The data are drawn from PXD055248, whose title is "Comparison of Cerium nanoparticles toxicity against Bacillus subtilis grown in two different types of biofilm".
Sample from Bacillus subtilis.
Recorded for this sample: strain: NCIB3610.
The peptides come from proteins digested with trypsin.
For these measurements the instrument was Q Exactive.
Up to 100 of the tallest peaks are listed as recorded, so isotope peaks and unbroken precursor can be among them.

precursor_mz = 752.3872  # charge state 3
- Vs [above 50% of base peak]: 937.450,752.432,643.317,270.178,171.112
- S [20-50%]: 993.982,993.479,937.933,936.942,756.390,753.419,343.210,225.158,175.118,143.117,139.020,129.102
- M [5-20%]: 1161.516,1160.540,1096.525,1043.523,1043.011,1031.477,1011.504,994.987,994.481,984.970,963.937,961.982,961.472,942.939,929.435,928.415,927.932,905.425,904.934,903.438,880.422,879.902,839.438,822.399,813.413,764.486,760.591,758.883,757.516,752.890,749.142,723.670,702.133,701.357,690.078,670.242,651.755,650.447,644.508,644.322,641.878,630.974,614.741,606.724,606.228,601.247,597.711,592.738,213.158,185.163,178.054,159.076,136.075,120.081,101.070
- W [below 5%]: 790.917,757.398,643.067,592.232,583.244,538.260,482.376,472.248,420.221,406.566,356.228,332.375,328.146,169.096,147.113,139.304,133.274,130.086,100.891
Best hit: VAVLNDQNKIEQM[+15.9949]LGNEPAR (near certain)
Mods: oxidation on M13
Formula: C94H159N29O33S
Theoretical neutral mass: 2254.1376 Da
Intensity explained: 53%
Protein: Aspartate 1-decarboxylase (panD, P52999)
Protein positions: 105-124
Taxon: Bacillus subtilis
Precursor neutral mass: 2254.140 Da
Peak identities: 175.118 = y1 | 343.210 = y3 | 472.248 = y4 | 643.317 = y6 | 756.390 = y7 | 903.438 = y8 | 1031.477 = y9 | 1160.540 = y10 | 701.357 = y12++ | 822.399 = y14++ | 936.942 = y16++ | 993.479 = y17++ | 1043.011 = y18++ | 171.112 = b2 | 270.178 = b3 | 839.438 = y8-CH4SO | 1096.525 = y10-CH4SO | 813.413 = y14-H2O++ | 927.932 = y16-H2O++ | 928.415 = y16-NH3++ | 984.970 = y17-NH3++ | 143.117 = a2 | 169.096 = int(PA) | 185.163 = int(VL-CO) | 213.158 = int(VL) | 356.228 = int(NKI) | 101.070 = imm(Q) | 644.322 = y6 13C | 757.398 = y7 13C | 937.450 = y16++ 13C | 993.982 = y17++ 13C | 994.481 = y17++ 13C2 | 994.987 = y17++ 13C3